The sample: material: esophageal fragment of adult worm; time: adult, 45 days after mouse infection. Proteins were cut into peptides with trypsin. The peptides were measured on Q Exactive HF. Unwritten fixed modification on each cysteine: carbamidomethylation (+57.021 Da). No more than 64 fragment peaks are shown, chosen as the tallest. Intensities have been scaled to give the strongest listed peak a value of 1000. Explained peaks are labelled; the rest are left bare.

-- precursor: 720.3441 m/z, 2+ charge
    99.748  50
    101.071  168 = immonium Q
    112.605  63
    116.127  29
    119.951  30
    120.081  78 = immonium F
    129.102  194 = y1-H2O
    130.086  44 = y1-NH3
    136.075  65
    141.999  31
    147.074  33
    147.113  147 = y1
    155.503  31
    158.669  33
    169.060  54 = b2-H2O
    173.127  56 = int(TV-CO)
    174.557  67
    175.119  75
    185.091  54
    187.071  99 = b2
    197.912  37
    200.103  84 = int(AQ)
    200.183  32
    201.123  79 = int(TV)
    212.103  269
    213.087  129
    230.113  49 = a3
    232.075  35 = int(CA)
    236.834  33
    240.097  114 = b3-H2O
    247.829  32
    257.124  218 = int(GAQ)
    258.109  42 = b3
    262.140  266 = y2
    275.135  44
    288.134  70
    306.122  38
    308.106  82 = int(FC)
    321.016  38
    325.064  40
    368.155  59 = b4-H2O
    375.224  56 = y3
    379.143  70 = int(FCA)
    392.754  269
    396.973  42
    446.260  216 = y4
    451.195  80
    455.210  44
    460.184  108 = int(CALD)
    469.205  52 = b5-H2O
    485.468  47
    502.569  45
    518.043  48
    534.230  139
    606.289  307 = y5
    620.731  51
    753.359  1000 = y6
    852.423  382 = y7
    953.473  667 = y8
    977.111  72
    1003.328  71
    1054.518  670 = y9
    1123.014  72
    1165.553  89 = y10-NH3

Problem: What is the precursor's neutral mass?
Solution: The expression (m/z − 1.00728) × 2 evaluates to 1438.674 Da.

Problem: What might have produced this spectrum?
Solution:
  EGAQTTVFCALDK (confidence 99%)

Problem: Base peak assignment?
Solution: The identity of the m/z 753.359 peak is y6: the last 6 residues (FCALDK), charge 1+.

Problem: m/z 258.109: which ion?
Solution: m/z 258.109 is identified as b3, representing the first 3 residues (EGA), charge 1+.

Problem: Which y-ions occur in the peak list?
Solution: y1, y2, y3, y4, y5, y6, y7, y8 and y9.

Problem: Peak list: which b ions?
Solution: b2 and b3.